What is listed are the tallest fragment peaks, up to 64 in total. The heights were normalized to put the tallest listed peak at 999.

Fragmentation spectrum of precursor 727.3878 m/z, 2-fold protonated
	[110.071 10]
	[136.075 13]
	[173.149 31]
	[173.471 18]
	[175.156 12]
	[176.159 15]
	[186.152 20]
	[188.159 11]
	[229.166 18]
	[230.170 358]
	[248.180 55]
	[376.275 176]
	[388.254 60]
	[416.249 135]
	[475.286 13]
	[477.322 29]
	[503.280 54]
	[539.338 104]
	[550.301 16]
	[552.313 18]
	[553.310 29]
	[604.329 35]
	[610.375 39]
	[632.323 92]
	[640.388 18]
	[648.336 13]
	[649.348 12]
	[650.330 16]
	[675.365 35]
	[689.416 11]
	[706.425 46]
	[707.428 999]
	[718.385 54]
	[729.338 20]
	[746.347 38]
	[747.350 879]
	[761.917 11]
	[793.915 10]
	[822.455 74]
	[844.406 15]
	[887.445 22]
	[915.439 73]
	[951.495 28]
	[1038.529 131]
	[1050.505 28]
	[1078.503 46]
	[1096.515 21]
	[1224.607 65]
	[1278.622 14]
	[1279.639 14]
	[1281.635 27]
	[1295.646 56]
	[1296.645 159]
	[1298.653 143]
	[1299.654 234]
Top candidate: [+229.1629]-WSEDPAYK[+229.1629]
Posterior probability: 99%
Calculated mass: 1452.7655 Da; Precursor error: -3.0 ppm; Intensity explained: 74%; Bonds covered: 7 of 7; Source protein: Thioredoxin (CTHT_0037020, G0S7P1); Residues: 44-51; Species: Chaetomium thermophilum; Residues whose order the peaks leave open: none
Ion assignments: imm(Y) 136.075 | tag ion 230.170 | y1 376.275 | a1 388.254 | b1 416.249 | a2 475.286 | b2 503.280 | y2 539.338 | a3 604.329 | y3 610.375 | b3 632.323 | y4-H2O 689.416 | y4 707.428 | prec-H2O++ 718.385 | b4-H2O 729.338 | b4 747.350 | y5 822.455 | b5 844.406 | a6 887.445 | b6 915.439 | y6 951.495 | y7 1038.529 | a7 1050.505 | b7 1078.503

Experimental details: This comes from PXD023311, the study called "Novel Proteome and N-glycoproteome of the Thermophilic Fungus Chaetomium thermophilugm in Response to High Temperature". The sample comes from Thermochaetoides thermophila. Sample details: strain: CGMCC 3.17990; material: mycelium; medium: CCM medium; time: 3 days growth; temperature: 30, 50 and 55 °C mixed in one TMT set; fraction: 13. Digest: trypsin. Measured on Q Exactive Plus (HCD).